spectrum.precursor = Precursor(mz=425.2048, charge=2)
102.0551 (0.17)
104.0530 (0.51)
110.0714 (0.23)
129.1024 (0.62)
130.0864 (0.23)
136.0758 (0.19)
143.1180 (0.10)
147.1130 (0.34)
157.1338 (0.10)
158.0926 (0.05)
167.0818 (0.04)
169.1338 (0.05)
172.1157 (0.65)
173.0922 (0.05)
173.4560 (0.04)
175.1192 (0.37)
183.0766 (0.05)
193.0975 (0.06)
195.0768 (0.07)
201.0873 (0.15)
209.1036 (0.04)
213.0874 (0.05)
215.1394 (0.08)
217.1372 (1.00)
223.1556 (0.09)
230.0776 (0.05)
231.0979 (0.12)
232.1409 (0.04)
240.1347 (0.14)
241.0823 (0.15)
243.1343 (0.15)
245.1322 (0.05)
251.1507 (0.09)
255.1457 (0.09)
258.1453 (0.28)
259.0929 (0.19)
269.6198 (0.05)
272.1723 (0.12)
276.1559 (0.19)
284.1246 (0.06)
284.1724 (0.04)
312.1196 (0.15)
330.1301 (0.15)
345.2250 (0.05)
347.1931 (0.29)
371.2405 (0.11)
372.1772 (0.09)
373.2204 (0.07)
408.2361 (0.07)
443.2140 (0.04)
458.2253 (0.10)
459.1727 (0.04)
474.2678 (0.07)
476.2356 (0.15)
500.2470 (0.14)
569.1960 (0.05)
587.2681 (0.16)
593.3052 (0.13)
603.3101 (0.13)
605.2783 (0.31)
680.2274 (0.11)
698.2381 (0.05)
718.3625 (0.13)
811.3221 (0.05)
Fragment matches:
147.11,y(1)
276.16,y(2)
347.19,y(3)
476.24,y(4)
605.28,y(5)
718.36,y(6)
245.13,b(2)
129.10,y(1)-H2O
130.09,y(1)-NH3
258.15,y(2)-H2O
458.23,y(4)-H2O
587.27,y(5)-H2O
217.14,a(2)
312.12,EEA-H2O internal
330.13,EEA internal
372.18,IEE internal
443.21,IEEA internal
459.17,EEAE internal
102.06,Imm-E
104.05,Imm-M
Plausible peptides:
* MIEEAEK: secure
Modifications: none
Explained intensity: 51%
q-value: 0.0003
Neutral mass: 848.395 Da

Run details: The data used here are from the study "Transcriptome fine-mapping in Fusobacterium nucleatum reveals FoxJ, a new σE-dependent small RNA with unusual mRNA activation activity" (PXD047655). Biological source: Fusobacterium nucleatum subsp. nucleatum ATCC 23726. Sample details: strain: ATCC 23726; material: cells; genome: NZ_CP028109.1. The protease here was trypsin. Which instrument and fragmentation? Orbitrap Fusion and HCD.